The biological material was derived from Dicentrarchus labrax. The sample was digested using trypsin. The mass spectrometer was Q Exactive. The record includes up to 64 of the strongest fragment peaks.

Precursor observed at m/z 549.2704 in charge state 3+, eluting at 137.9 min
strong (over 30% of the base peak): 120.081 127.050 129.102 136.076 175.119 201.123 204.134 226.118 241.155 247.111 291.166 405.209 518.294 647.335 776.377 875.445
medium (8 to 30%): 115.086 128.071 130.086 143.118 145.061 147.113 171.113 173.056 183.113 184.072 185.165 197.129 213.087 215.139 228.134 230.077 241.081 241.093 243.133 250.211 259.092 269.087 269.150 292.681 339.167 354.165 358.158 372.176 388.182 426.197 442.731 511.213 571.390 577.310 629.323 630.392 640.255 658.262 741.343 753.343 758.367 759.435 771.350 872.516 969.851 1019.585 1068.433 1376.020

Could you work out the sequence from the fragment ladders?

The neutral mass of the precursor (m/z 549.2704, 3+) is 1644.789 Da.

Starting from water plus a proton (19.018), the y series reads from the C-terminus:
y1 147.113: +128.095 = K
y2 204.134: +57.021 = G
y3 291.166: +87.032 = S
y4 405.209: +114.043 = N
y5 518.294: +113.085 = L/I
y6 647.335: +129.041 = E
y7 776.377: +129.042 = E
y8 875.445: +99.068 = V
From the end of the y ladder to the whole peptide (MH+): 770.35 = an open gap

b series, N-terminal residue first, counted from a proton (1.007):
b2 173.056: +172.049 = a gap that may be D + G (this step gives no order)
b3 230.077: +57.021 = G
b? 658.262: +428.185 = an open gap
b? 771.350: +113.088 = L/I

These singly charged ions give only part of the sequence: (172.049 Da)G(428.185 Da)LVEELNSGK. Mass does not tell L from I, so L stands for either.

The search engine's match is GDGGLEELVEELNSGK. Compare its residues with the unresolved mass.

172.049 = GD (calculated 172.048)
428.185 = GLEE (calculated 428.191)
Total: 1644.784 Da calculated, 1644.789 Da from the precursor.

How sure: 99%
Ion assignments:
mz,ion
147.113,y1 +K
204.134,y2 +G
291.166,y3 +S
405.209,y4 +N
518.294,y5 +L
647.335,y6 +E
776.377,y7 +E
875.445,y8 +V
173.056,b2 +GD
230.077,b3 +G
658.262,b7
771.350,b8 +L
129.102,y1-18
130.086,y1-17
388.182,y4-17
629.323,y6-18
758.367,y7-18
269.087,b4-18
511.213,b6-18
640.255,b7-18
753.343,b8-18
145.061,a2
228.134,GGL internal
354.165,LEE-18 internal
358.158,VEE internal
372.176,LEE internal